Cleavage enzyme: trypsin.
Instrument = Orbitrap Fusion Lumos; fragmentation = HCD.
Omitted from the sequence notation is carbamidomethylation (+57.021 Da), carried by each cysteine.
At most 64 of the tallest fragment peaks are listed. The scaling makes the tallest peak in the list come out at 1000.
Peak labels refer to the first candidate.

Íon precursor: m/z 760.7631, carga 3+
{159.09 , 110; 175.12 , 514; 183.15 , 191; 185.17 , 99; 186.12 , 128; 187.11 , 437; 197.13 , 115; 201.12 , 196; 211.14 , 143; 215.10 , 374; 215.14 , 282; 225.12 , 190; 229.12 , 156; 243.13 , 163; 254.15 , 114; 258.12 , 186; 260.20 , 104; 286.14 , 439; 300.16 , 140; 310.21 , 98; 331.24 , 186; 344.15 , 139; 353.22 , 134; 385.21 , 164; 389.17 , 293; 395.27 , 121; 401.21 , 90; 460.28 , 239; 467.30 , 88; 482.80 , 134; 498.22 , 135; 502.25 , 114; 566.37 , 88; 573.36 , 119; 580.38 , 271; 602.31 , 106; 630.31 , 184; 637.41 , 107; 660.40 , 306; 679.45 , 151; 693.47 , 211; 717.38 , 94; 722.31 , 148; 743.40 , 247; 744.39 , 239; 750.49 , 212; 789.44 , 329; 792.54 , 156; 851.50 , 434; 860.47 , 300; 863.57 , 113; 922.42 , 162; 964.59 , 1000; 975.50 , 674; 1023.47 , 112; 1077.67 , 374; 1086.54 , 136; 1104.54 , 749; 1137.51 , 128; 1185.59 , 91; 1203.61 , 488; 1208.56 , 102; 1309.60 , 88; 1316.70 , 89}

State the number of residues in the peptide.
Length: 22 residues.

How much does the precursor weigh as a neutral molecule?
2279.267 Da, where the mass equals 3 times (m/z − 1.00728).

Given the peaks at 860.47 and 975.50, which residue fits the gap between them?
The gap is 115.03, which matches aspartate (D), residue mass 115.03.

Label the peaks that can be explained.
y(2) +IK 260.20 | y(3) +A 331.24 | y(4) +E 460.28 | y(5) +I 573.36 | y(6) +S 660.40 | y(7) +E 789.44 | y(8) +A 860.47 | y(9) +D 975.50 | y(10) +E 1104.54 | y(11) +V 1203.61 | y(11)²⁺ 602.31 | y(12) +I 1316.70 | b(2) +DV 215.10 | b(3) +A 286.14 | b(4) +V 385.21 | b(9) 851.50 | b(10) +L 964.59 | b(10)²⁺ 482.80 | b(11) +I 1077.67 | y(10)-H2O 1086.54 | a(2) 187.11 | internal-PI-CO 183.15 | internal-GK 186.12 | internal-SI 201.12 | internal-PI 211.14 | internal-IE-CO 215.14 | internal-IE-H2O 225.12 | internal-VE 229.12 | internal-IE 243.13 | internal-VED 344.15 | internal-PIAL 395.27 | internal-AESI 401.21

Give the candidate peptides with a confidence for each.
DVAVGKPIALIVEDAESIEAIK (99%)

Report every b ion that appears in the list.
b2, b3, b4, b9, b10 and b11.